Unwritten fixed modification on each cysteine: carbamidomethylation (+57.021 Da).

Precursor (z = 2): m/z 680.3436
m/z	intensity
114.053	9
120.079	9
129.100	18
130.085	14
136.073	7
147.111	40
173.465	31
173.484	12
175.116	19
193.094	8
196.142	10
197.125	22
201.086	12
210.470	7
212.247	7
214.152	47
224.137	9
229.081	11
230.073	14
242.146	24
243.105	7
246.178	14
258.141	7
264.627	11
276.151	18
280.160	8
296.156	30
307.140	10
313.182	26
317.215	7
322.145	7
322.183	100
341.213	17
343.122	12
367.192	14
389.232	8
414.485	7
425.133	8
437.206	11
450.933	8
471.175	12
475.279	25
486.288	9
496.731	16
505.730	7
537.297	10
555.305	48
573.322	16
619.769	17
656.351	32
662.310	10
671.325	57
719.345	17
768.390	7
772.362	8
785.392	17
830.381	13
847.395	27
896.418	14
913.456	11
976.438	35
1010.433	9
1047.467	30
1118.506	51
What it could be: {"QLAAEQEDSAAVK": "confident, 99%"}
Precursor error: +3.6 ppm
Bond coverage: 9 of 12
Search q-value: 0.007
Measured neutral mass: 1358.673 Da
Peaks accounted for:
129.100 y_1-H2O
130.085 y_1-NH3
147.111 y_1
214.152 a_2
224.137 b_2-H2O
242.146 b_2
246.178 y_2
296.156 b_3-NH3
313.182 b_3
317.215 y_3
367.192 b_4-NH3
475.279 y_5
671.325 p-H2O++
719.345 y_7
830.381 y_8-NH3
847.395 y_8
976.438 y_9
1047.467 y_10
1118.506 y_11

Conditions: The sample derives from Labeo rohita. Proteomic comparison of intestine tissue of Labeo rohita (rohu) infected with Aeromonas hydrophila versus PBS-injected controls, sampled 48 hours after challenge. Label-free discovery proteomics on four pooled samples per group, with targeted SRM validation. Conditions of this sample: material: intestine tissue; treatment: vehicle (PBS injection); time: 48 hours post infection. The protein sample was treated with trypsin for digestion. Data were collected with HCD fragmentation on Orbitrap Fusion.